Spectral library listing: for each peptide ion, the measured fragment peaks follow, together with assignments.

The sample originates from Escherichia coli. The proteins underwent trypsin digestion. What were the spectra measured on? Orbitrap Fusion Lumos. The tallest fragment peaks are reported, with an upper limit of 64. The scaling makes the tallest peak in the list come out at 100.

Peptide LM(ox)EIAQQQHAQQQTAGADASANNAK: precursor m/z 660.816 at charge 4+
[178.284, 52]
[178.289, 54]
[180.102, 49]
[187.071, 12] [int. AD]
[197.128, 13] [b2-CH4SO]
[244.093, 13] [int. GAD]
[261.127, 39] [b2]
[315.130, 13] [int. AGAD]
[332.193, 10] [y3]
[390.169, 31] [b3]
[446.236, 22] [y4]
[474.899, 13]
[503.253, 24] [b4]
[512.243, 12]
[517.272, 34] [y5]
[539.922, 18]
[545.263, 31]
[545.342, 13]
[568.943, 11]
[569.277, 13]
[574.291, 12] [b5]
[604.305, 100] [y6]
[648.316, 11]
[675.343, 48] [y7]
[703.330, 12] [b12-NH3^2]
[711.844, 29] [b12^2]
[790.368, 75] [y8]
[817.391, 21] [b14-H2O^2]
[861.404, 23] [y9]
[918.427, 89] [y10]
[989.466, 23] [y11]
Confidence: almost certain, 99%

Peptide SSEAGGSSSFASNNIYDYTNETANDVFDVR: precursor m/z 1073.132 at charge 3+
[157.061, 5] [b2-H2O]
[175.071, 5] [b2]
[175.119, 20] [y1]
[178.284, 22]
[199.072, 3] [int. SE-H2O]
[202.082, 5] [int. SN]
[216.098, 6] [int. TN]
[217.082, 3] [int. SE]
[229.093, 3] [int. NN]
[244.093, 4] [int. NE]
[251.103, 5] [int. YD-CO]
[265.118, 4] [int. YT]
[274.187, 100] [y2]
[274.194, 7]
[279.098, 8] [int. YD]
[286.103, 11] [b3-H2O]
[288.119, 4] [int. SEA]
[304.114, 9] [b3]
[316.125, 5] [int. SNN]
[342.177, 3] [int. NNI]
[345.140, 3] [int. TNE]
[357.140, 4] [b4-H2O]
[375.151, 6] [b4]
[384.152, 4]
[389.214, 14] [y3]
[392.181, 3] [int. IYD]
[402.162, 4] [int. TAND]
[429.209, 4] [int. SNNI]
[432.173, 3] [b5]
[453.173, 4]
[471.183, 3] [b6-H2O]
[500.247, 3]
[536.283, 20] [y4]
[540.205, 5]
[558.214, 3] [b7-H2O]
[620.268, 3]
[627.234, 3]
[635.351, 21] [y5]
[645.248, 4] [b8-H2O]
[699.312, 3]
[714.269, 3]
[732.279, 4] [b9-H2O]
[750.379, 13] [y6]
[861.337, 4]
[864.421, 27] [y7]
[879.350, 4] [b10-H2O]
[932.375, 4]
[935.457, 35] [y8]
[950.384, 4] [b11-H2O]
[968.396, 3] [b11]
[1036.505, 43] [y9]
[1165.548, 16] [y10]
[1190.540, 6]
[1262.566, 6] [y11-NH3]
[1279.590, 22] [y11]
[1283.516, 5] [b14]
[1363.614, 7] [y12-NH3]
[1380.637, 19] [y12]
[1396.601, 6] [b15]
[1526.683, 5] [y13-NH3]
[1543.702, 7] [y13]
[1544.705, 7] [y13 isotope]
[1658.729, 11] [y14]
[1821.792, 10] [y15]
Confidence: almost certain, 99%

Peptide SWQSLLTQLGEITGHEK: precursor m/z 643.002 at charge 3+
[159.092, 9] [immonium W]
[166.123, 10]
[173.128, 14] [int. SL-CO]
[175.119, 8]
[178.286, 29]
[187.087, 28]
[197.128, 8] [int. LT-H2O]
[201.069, 9]
[201.087, 22]
[201.123, 22] [int. SL]
[215.139, 14] [int. LT]
[216.098, 9] [int. QS]
[230.114, 13] [int. TQ]
[243.134, 23] [int. EI]
[246.123, 85] [a2]
[274.119, 55] [b2]
[297.127, 11]
[311.171, 12] [int. QSL-H2O]
[312.155, 9]
[313.085, 7]
[314.153, 28]
[314.171, 14]
[325.187, 9] [int. LTQ-H2O]
[329.182, 10] [int. QSL]
[330.112, 18]
[330.129, 7]
[343.197, 8] [int. LTQ]
[383.192, 11]
[401.149, 15]
[401.203, 9] [int. GEIT]
[402.178, 9] [b3]
[413.215, 10] [y3]
[425.240, 9]
[443.196, 27]
[443.214, 11]
[459.224, 7]
[470.236, 16] [y4]
[474.267, 11]
[512.234, 9]
[526.287, 8]
[530.191, 7]
[545.341, 11]
[571.283, 32] [y5]
[587.351, 17]
[606.815, 10] [y11^2]
[658.388, 29]
[684.367, 23] [y6]
[724.325, 9]
[763.416, 8] [y14^2]
[771.472, 34]
[809.932, 10]
[813.411, 17] [y7]
[818.440, 15] [y15-H2O^2]
[818.938, 18] [y15-NH3^2]
[827.443, 10] [y15^2]
[870.431, 100] [y8]
[884.554, 9]
[963.527, 8]
[983.516, 55] [y9]
[998.598, 7]
[1094.550, 11] [y10-NH3]
[1111.572, 13] [y10]
[1212.622, 32] [y11]
[1325.705, 12] [y12]
Confidence: almost certain, 99%

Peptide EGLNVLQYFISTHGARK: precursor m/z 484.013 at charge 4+
[166.122, 9]
[169.061, 9] [b2-H2O]
[171.076, 10]
[175.119, 9]
[178.285, 50]
[185.165, 9]
[186.124, 14] [int. NV-CO]
[195.087, 9] [int. HG]
[201.123, 9] [int. IS]
[214.118, 12] [int. NV]
[228.134, 16] [int. LN]
[233.165, 35]
[242.150, 11] [int. LQ]
[247.108, 16]
[254.150, 13]
[255.145, 21]
[264.134, 16] [int. QY-CO]
[282.145, 11] [b3-H2O]
[282.181, 10]
[283.144, 41] [int. YF-CO]
[284.669, 20] [y5^2]
[288.203, 58]
[292.129, 14] [int. QY]
[303.178, 11]
[311.139, 31] [int. YF]
[335.193, 9] [y6^2]
[351.166, 22]
[356.204, 10]
[368.193, 13]
[371.204, 9]
[378.709, 56] [y7^2]
[383.276, 10]
[396.188, 41] [b4-H2O]
[397.173, 9] [b4-NH3]
[403.229, 9]
[414.198, 22] [b4]
[414.214, 11]
[419.237, 13]
[422.171, 10]
[430.898, 13]
[431.273, 46] [y4]
[435.251, 53] [y8^2]
[439.198, 10] [int. QYF]
[450.234, 12]
[467.260, 16]
[468.245, 19]
[495.257, 80] [b5-H2O]
[496.239, 21] [b5-NH3]
[499.780, 9] [y9-H2O^2]
[508.786, 62] [y9^2]
[513.266, 43] [b5]
[568.332, 40] [y5]
[590.318, 55] [y10^2]
[627.352, 9]
[628.315, 26]
[645.342, 24] [y11-H2O^2]
[645.835, 55] [y11-NH3^2]
[654.347, 20] [y11^2]
[669.379, 30] [y6]
[741.400, 10]
[756.411, 100] [y7]
[854.472, 75]
[869.495, 48] [y8]
[1016.563, 26] [y9]
Confidence: almost certain, 99%